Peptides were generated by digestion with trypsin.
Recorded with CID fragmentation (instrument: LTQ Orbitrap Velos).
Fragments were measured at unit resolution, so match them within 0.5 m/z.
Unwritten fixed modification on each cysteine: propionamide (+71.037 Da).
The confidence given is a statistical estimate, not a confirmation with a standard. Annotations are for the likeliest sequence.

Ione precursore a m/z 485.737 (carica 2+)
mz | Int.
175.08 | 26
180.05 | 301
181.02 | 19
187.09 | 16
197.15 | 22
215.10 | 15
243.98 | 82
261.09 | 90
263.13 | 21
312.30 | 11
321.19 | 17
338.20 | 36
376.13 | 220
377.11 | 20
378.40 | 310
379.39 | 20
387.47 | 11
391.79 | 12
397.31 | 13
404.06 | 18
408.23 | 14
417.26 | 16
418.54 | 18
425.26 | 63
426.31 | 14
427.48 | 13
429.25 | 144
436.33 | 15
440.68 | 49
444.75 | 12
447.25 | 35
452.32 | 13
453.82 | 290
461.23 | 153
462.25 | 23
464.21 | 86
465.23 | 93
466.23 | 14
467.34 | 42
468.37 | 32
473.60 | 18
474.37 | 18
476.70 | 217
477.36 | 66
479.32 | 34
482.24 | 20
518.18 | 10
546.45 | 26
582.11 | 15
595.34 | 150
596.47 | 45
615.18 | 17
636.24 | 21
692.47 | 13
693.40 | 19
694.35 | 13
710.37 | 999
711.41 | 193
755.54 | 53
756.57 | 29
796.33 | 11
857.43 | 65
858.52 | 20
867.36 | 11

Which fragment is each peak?
y1 at 175.08 | y2 at 338.20 | y3 at 425.26 | y4 at 482.24 | y5 at 595.34 | y6 at 710.37 | y7 at 857.43 | y7++ at 429.25 | b2 at 261.09 | b3 at 376.13 | y4-H2O at 464.21 | y4-NH3 at 465.23 | a4 at 461.23 | precursor-H2O++ at 476.70 | b3 iso1 at 377.11 | y3 iso1 at 426.31 | y4-NH3 iso1 at 466.23 | y5 iso1 at 596.47 | y6 iso1 at 711.41 | y7 iso1 at 858.52

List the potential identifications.
LM(+15.99)DIGSYR
How sure: near certain

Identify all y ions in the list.
y1, y2, y3, y4, y5, y6 and y7.

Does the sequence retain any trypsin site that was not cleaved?
No.

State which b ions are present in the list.
b2 and b3.